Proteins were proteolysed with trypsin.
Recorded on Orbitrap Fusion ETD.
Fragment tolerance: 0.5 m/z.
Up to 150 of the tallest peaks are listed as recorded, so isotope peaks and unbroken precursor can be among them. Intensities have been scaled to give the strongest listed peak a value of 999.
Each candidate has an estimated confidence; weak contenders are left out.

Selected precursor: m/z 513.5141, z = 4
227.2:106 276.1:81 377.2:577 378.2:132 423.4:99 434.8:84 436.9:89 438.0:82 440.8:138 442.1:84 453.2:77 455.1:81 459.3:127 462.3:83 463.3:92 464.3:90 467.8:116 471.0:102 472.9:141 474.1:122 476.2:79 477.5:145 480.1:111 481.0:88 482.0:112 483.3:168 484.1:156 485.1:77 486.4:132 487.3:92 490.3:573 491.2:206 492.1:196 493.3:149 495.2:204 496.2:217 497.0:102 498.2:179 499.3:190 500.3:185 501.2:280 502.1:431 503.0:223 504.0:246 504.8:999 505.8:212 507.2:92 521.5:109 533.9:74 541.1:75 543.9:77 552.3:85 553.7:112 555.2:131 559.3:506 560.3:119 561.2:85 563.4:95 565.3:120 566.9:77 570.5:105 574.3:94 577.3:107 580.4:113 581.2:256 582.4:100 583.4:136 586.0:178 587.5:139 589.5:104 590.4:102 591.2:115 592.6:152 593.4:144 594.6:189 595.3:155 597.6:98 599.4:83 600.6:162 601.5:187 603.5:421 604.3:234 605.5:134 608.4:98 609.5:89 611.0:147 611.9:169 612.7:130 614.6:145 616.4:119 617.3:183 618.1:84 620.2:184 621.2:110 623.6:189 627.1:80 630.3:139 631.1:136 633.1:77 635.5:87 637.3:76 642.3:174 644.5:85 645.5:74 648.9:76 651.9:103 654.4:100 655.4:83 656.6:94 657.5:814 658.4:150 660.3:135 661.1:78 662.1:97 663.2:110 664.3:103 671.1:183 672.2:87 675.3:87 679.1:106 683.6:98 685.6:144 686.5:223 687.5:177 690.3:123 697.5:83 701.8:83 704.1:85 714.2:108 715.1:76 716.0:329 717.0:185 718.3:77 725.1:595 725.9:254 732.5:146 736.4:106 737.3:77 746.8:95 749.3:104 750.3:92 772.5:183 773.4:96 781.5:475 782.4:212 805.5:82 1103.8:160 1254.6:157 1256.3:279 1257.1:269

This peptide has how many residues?
Residues: 19.

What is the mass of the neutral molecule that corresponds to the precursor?
Computed: 2050.027 Da. Method: (m/z − 1.00728) × 4.

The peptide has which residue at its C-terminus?
R (arginine).

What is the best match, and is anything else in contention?
1. SMKGTGTDEDALIEILTTR | 99%

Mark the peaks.
276.1 y2, 377.2 y3, 490.3 y4, 603.5 y5, 732.5 y6, 637.3 y11²⁺, 663.2 b7, 660.3 b13²⁺, 725.1 b14²⁺, 781.5 b15²⁺, 716.0 b14-H2O²⁺, 378.2 y3 M+1, 491.2 y4 M+1

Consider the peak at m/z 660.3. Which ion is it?
The ion b13²⁺ accounts for m/z 660.3: the first 13 residues (SMKGTGTDEDALI), charge 2+.

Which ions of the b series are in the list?
b7, b13, b14 and b15.

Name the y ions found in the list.
y2, y3, y4, y5, y6 and y11.

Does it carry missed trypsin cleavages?
Total missed: 1 (after K3).